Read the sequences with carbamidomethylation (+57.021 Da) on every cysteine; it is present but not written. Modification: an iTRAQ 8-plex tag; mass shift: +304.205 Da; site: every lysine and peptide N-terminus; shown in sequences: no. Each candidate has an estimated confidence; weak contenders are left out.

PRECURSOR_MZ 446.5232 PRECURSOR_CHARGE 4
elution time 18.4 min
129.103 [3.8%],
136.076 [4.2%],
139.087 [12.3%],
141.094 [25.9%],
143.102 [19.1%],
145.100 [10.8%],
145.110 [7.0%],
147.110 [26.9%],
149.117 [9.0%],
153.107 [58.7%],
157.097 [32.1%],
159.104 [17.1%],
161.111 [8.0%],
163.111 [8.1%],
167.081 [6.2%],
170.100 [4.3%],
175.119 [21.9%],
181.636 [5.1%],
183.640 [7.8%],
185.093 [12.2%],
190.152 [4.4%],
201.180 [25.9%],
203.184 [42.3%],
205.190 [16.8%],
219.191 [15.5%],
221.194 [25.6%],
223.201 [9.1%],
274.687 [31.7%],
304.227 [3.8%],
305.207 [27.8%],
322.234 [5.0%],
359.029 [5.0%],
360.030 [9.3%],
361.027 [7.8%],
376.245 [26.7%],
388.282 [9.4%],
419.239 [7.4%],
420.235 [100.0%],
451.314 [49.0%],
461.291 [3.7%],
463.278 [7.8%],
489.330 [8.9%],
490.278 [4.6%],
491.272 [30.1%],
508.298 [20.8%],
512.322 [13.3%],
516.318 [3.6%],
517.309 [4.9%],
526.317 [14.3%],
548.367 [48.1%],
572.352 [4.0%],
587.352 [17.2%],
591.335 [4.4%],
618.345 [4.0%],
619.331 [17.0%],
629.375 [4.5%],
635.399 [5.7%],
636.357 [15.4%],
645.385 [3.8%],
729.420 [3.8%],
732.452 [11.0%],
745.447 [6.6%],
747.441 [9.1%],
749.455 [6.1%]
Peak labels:
mz,ion
274.69,y2 2+
305.21,intact tag
420.24,b1
451.31,y1
463.28,a2
491.27,b2
517.31,b4-H2O 2+
526.32,b4 2+
548.37,y2
591.34,a3
619.33,b3
635.40,y3
732.45,y4
745.45,int QKPS
Top candidate: DAQKPSPK
Estimated confidence: 99%
PTMs: only the fixed ones
Chemical formula: C58[13C]21H135N20[15N]3O22
Error: -7.3 ppm
Intensity explained: 36%
Order taken from the database: none

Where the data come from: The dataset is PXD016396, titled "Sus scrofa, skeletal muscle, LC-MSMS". In terms of species, the sample is from Sus scrofa domesticus. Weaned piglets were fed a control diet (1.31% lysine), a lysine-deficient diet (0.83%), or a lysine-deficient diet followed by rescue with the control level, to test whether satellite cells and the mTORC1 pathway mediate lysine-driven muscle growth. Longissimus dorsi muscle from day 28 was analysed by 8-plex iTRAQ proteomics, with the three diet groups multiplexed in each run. Experimental condition: run type: fraction series; strain: Duroc x Landrace x Large White crossbred; material: longissimus dorsi skeletal muscle; multiplexed diets: control (1.31% lysine), lysine deficiency (0.83% lysine), lysine rescue, pooled reference; fraction: 10. Enzymatic digestion was performed using trypsin. Acquired on Orbitrap Fusion with HCD.